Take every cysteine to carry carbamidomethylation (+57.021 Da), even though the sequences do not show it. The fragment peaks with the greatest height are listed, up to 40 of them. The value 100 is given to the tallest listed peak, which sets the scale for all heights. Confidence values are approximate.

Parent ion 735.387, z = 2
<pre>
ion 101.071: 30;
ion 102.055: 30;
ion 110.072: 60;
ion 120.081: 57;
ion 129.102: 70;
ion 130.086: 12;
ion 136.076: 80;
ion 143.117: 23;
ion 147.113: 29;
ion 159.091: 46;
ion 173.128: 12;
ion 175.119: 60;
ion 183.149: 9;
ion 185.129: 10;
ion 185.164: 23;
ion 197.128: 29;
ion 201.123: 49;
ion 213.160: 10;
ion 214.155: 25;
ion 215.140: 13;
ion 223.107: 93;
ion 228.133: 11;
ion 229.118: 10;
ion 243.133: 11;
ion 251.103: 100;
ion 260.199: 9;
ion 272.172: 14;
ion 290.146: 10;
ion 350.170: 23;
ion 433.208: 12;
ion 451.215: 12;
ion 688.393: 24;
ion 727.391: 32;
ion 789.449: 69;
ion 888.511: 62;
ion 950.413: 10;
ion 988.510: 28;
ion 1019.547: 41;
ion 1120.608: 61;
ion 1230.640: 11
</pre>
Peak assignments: 175.119: y1 +R, 290.146: y2 +D, 688.393: y6, 789.449: y7 +T, 888.511: y8 +V, 1019.547: y9 +M, 1120.608: y10 +T, 251.103: b2 +SY, 350.170: b3 +V, 451.215: b4 +T, 433.208: b4-H2O, 223.107: a2, 173.128: internal-VT-CO, 185.129: internal-AL, 201.123: internal-VT, 229.118: internal-ID, 136.076: imm. Y
Possible sequences:
#1 SYVTMVTTALIDR [0.99]
PTMs: none
Monoisotopic mass: 1468.7596 Da
Matched intensity: 55%
Cleavages seen: 8 of 12
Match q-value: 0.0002
Order not fixed by the main ion series: S1-Y2, T8-I11

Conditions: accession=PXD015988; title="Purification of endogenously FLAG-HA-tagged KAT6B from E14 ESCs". The sample derives from Mus musculus. Sample details: strain: E14 embryonic stem cells; material: nuclear extract; genotype: endogenous N-terminal FLAG-HA-tagged Kat6b; treatment: FLAG affinity purification, bait KAT6B; extract: anti-FLAG pull-down eluate, in-gel trypsin digest. Protein digestion was performed with trypsin. Fragmentation was carried out by HCD, with Orbitrap Fusion Lumos as the instrument.